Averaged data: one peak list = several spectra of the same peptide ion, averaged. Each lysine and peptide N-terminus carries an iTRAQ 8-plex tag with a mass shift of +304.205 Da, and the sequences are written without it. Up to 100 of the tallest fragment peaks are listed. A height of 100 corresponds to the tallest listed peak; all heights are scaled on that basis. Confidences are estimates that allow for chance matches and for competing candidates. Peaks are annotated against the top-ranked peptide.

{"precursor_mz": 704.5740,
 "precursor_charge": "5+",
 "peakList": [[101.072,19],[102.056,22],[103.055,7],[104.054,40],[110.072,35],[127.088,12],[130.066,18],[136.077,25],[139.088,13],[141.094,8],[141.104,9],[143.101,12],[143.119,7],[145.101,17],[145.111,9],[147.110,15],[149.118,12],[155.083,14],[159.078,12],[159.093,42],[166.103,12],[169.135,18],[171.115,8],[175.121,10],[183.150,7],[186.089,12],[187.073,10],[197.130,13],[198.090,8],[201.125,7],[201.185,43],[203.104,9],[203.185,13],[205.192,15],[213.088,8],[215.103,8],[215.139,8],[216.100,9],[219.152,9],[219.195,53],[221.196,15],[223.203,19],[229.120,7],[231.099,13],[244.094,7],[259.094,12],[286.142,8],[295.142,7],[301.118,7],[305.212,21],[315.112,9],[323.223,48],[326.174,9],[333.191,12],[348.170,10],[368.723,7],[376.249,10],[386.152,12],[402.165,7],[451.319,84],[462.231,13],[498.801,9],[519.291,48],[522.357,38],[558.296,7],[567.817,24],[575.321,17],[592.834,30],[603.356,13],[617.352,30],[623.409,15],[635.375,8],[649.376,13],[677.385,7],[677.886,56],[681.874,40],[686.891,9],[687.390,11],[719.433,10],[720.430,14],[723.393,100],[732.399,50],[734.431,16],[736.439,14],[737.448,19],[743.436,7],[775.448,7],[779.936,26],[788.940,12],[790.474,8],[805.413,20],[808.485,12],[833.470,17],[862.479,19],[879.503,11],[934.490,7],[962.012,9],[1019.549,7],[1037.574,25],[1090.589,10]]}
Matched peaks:
| m/z | ion |
|---|---|
| 451.32 | y1 +K |
| 522.36 | y2 +A |
| 623.41 | y3 +T |
| 737.45 | y4 +N |
| 808.49 | y5 +A |
| 1037.57 | b7 |
| 519.29 | b7^2+ |
| 567.82 | b8^2+ +P |
| 617.35 | b9^2+ +V |
| 681.87 | b10^2+ +E |
| 732.40 | b11^2+ +T |
| 788.94 | b12^2+ +L |
| 862.48 | b13^2+ +F |
| 719.43 | y4-H2O |
| 720.43 | y4-NH3 |
| 790.47 | y5-H2O |
| 779.94 | b12-H2O^2+ |
| 286.14 | int VDA |
| 301.12 | int GQD |
| 326.17 | int PVE |
| 402.17 | int TGQD |
| 101.07 | immonium Q |
| 102.06 | immonium E |
| 104.05 | immonium M |
| 110.07 | immonium H |
| 305.21 | cleaved tag |
Best match: Q(pyro)VHASINPVETLFVVDAMTGQDAANTAK
Assignment confidence: high, 99%
Elemental formula: C140[13C]14H248N40[15N]2O49S
Calculated mass: 3517.8336 Da
Explained intensity: 36%
Bond coverage: 12 of 27
Protein match: Signal recognition particle protein (ffh, P0AGD7)
Location: 207-234
Taxon: Escherichia coli

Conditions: Sampled organism(s): Escherichia coli. The spectra were recorded with HCD fragmentation.